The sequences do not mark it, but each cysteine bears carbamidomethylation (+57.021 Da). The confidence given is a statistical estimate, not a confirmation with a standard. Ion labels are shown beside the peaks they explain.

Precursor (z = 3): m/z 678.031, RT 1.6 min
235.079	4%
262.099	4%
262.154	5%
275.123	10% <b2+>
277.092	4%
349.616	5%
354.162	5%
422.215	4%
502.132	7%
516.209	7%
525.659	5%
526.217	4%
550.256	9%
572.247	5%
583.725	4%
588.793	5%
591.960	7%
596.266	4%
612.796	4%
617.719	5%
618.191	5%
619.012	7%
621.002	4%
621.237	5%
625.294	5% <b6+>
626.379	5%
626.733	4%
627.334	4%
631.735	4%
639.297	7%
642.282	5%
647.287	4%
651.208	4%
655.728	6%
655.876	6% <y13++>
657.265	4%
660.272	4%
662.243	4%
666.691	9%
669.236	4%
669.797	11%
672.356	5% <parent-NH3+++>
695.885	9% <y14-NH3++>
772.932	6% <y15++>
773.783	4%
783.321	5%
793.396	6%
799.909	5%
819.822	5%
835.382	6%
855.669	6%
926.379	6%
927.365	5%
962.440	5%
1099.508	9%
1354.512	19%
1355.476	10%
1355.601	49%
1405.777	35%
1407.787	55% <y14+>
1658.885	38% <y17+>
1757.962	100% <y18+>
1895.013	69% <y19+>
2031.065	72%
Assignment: HHVGGHPPHVGAGRPPLGPR (90%)
Monoisotopic mass: 2031.0776 Da
Matched intensity: 41%
Bonds covered: 6 of 19
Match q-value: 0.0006
Source protein: Alpha-2-HS-glycoprotein-like (LOC116058870, A0A8D0AE30)
Location: 269-288
Precursor neutral mass: 2031.071 Da

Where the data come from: Proteolysis: trypsin. Measurements were performed with timsTOF Pro as the instrument.